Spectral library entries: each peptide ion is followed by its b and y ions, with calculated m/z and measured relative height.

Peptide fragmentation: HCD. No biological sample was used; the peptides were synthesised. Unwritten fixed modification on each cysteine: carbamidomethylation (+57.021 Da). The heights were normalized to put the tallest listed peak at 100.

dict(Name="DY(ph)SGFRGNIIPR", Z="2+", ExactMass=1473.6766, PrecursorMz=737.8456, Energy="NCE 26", ions=[(175.119, 6, "y1"), (272.172, 62, "y2"), (359.064, 2, "b2"), (385.256, 18, "y3"), (413.256, 3, "y7^2"), (486.791, 5, "y8^2"), (498.340, 5, "y4"), (515.301, 6, "y9^2"), (558.817, 9, "y10^2"), (612.383, 2, "y5"), (669.404, 11, "y6"), (680.332, 100, "y11^2"), (806.287, 9, "b6"), (977.351, 2, "b8"), (1090.435, 20, "b9"), (1203.519, 55, "b10")])

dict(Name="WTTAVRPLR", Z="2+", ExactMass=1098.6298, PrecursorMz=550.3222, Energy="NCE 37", ions=[(175.119, 100, "y1"), (271.182, 4, "y4^2"), (288.134, 22, "b2"), (288.203, 3, "y2"), (320.716, 4, "y5^2"), (356.235, 9, "y6^2"), (385.256, 55, "y3"), (389.182, 3, "b3"), (406.759, 22, "y7^2"), (457.283, 37, "y8^2"), (460.219, 5, "b4"), (559.287, 2, "b5"), (640.425, 6, "y5"), (711.462, 11, "y6"), (715.389, 14, "b6"), (812.510, 25, "y7"), (913.558, 20, "y8"), (925.525, 19, "b8")])

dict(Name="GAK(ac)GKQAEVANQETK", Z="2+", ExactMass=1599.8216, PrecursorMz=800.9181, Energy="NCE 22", ions=[(248.160, 60, "y2"), (299.171, 45, "b3"), (484.288, 13, "b5"), (612.346, 19, "b6"), (619.305, 39, "y5"), (683.383, 14, "b7"), (690.342, 58, "y6"), (727.865, 18, "b14^2"), (736.889, 100, "y13^2"), (772.407, 13, "y14^2"), (789.410, 42, "y7"), (812.426, 38, "b8"), (911.495, 52, "b9"), (918.453, 36, "y8"), (982.532, 36, "b10"), (989.490, 60, "y9"), (1096.575, 12, "b11"), (1117.548, 74, "y10"), (1224.633, 12, "b12"), (1302.665, 46, "y12"), (1353.676, 45, "b13")])

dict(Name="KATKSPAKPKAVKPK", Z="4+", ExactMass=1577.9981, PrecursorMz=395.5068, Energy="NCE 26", ions=[(147.113, 6, "y1"), (200.139, 6, "b2"), (215.145, 6, "b4^2"), (244.166, 15, "y2"), (258.661, 12, "b5^2"), (271.687, 6, "y5^2"), (301.187, 6, "b3"), (346.554, 3, "b10^3"), (355.238, 62, "y10^3"), (370.233, 3, "b11^3"), (384.261, 35, "y7^2"), (429.282, 32, "b4"), (445.954, 6, "b13^3"), (448.308, 6, "y8^2"), (460.629, 9, "y13^3"), (471.329, 9, "y4"), (478.305, 21, "b14^3"), (483.827, 15, "y9^2"), (484.308, 62, "y14^3"), (519.327, 6, "b10^2"), (532.353, 100, "y10^2"), (542.366, 15, "y5"), (575.869, 26, "y11^2"), (604.380, 3, "b12^2"), (639.916, 6, "y12^2"), (668.427, 3, "b13^2"), (767.514, 12, "y7")])

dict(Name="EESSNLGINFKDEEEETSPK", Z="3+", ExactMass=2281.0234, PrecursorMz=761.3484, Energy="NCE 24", ions=[(244.166, 6, "y2"), (259.092, 13, "b2"), (331.198, 3, "y3"), (346.124, 1, "b3"), (432.245, 3, "y4"), (561.288, 3, "y5"), (596.272, 7, "y10^2"), (660.284, 2, "b6"), (669.807, 8, "y11^2"), (690.330, 5, "y6"), (726.828, 36, "y12^2"), (783.370, 11, "y13^2"), (811.881, 100, "y14^2"), (819.373, 5, "y7"), (868.423, 29, "y15^2"), (925.444, 17, "y16^2"), (948.416, 2, "y8"), (968.960, 13, "y17^2"), (1012.476, 37, "y18^2"), (1063.443, 6, "y9"), (1076.998, 1, "y19^2"), (1191.538, 2, "y10")])

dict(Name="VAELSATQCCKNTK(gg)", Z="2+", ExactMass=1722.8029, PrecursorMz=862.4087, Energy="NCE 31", ions=[(171.113, 47, "b2"), (261.156, 41, "y1"), (300.155, 100, "b3"), (362.203, 29, "y2"), (413.239, 14, "b4"), (476.246, 8, "y3"), (500.271, 8, "b5"), (571.309, 5, "b6"), (577.258, 7, "y8^2"), (604.341, 20, "y4"), (656.293, 8, "y10^2"), (712.835, 16, "y11^2"), (764.372, 25, "y5"), (777.356, 10, "y12^2"), (812.875, 7, "y13^2"), (924.403, 46, "y6"), (1052.461, 22, "y7"), (1153.509, 56, "y8"), (1224.546, 39, "y9"), (1311.578, 63, "y10"), (1362.614, 10, "b12"), (1424.662, 9, "y11"), (1463.662, 9, "b13")])